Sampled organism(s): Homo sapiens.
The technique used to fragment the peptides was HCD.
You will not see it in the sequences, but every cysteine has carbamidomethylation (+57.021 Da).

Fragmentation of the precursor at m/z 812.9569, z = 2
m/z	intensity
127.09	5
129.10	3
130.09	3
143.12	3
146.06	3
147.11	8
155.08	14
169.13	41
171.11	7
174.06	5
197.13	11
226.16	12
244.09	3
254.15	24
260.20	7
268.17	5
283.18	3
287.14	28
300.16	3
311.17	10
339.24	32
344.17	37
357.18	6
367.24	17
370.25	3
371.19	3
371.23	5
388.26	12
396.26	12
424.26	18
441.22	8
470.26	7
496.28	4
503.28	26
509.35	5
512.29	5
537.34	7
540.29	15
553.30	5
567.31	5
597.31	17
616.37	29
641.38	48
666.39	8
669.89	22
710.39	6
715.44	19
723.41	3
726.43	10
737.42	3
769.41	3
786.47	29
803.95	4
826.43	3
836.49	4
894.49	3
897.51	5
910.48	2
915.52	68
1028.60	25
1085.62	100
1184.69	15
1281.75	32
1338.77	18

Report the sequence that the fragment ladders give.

Precursor m/z 812.9569 at 2+ works out to 1623.899 Da neutral mass.

y series, read from the C-terminus, starting from water plus a proton (19.018):
y1 147.11: +128.09 = K
y2 260.20: +113.09 = L/I
y3 388.26: +128.06 = Q
y4 503.28: +115.02 = D
y5 616.37: +113.09 = L/I
y6 715.44: +99.07 = V
y7 786.47: +71.03 = A
y8 915.52: +129.05 = E
y9 1028.60: +113.08 = L/I
y10 1085.62: +57.02 = G
y11 1184.69: +99.07 = V
y12 1281.75: +97.06 = P
y13 1338.77: +57.02 = G
From the last y ion to the intact peptide (MH+): 286.14 = a gap, left open

The b series is read from the N-terminus and starts from a proton (1.007):
b1 174.06: +173.05 = M with the terminal +42.01
b2 287.14: +113.08 = L/I
b3 344.17: +57.03 = G
b4 441.22: +97.05 = P
b5 540.29: +99.07 = V
b6 597.31: +57.02 = G
b7 710.39: +113.08 = L/I
b9 910.48: +200.09 = a gap consistent with A + E

Peptide matched to the spectrum: (ac)-MLGPVGIEAVLDQLK, computed mass 1623.891 Da. Note that the steps do not separate L from I.

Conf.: 0.99
Fragment matches: int. GP-CO (127.09); y1-H2O (129.10); y1-NH3 (130.09); int. LG-CO (143.12); a1 (146.06); y1 (147.11); int. GP (155.08); int. PV-CO (169.13); int. LG (171.11); b1 (174.06); int. PV (197.13); int. DQ (244.09); int. GPV (254.15); y2 (260.20); int. LGP (268.17); b2 (287.14); int. GIE (300.16); int. GPVG (311.17); b3 (344.17); int. LDQ (357.18); int. LGPV (367.24); y3-H2O (370.25); y3-NH3 (371.23); y3 (388.26); b4 (441.22); int. LDQL (470.26); int. PVGIE (496.28); y4 (503.28); a5 (512.29); b5 (540.29); int. PVGIEA (567.31); b6 (597.31); y5 (616.37); y12^2 (641.38); y13^2 (669.89); b7 (710.39); y6 (715.44); y14^2 (726.43); y7 (786.47); parent-H2O^2 (803.95); y8-H2O (897.51); b9 (910.48); y8 (915.52); y9 (1028.60); y10 (1085.62); y11 (1184.69); y12 (1281.75); y13 (1338.77)